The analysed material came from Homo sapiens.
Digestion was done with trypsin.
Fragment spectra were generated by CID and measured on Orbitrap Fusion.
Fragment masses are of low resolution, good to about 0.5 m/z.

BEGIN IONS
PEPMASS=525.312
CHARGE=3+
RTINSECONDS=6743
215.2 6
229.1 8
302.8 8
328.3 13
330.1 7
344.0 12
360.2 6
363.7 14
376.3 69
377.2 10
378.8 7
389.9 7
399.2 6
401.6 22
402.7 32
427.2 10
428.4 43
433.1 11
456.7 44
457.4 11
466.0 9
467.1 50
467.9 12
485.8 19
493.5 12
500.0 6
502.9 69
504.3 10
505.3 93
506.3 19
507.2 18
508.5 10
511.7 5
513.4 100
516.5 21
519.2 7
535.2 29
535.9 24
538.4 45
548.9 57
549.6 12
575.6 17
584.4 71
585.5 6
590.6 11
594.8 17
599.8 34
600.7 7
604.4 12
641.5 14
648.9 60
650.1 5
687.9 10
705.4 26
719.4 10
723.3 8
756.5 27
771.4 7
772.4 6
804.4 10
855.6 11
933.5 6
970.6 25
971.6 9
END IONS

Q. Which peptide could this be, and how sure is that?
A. [+229.1629]-YIVNRGEHK[+229.1629]
Posterior probability: 85%

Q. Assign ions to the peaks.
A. 360.2 is b4^2+, 376.3 is y1, 377.2 is y1 isotope, 428.4 is y5^2+, 467.1 is b6^2+, 513.4 is y2, 535.2 is y7^2+, 599.8 is b8^2+, 719.4 is b4, 855.6 is y5

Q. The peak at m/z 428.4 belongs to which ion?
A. The peak at m/z 428.4 is the ion y5^2+, which here means the last 5 residues (RGEHK), charge 2+.

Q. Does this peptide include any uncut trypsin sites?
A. missed=1; after R5.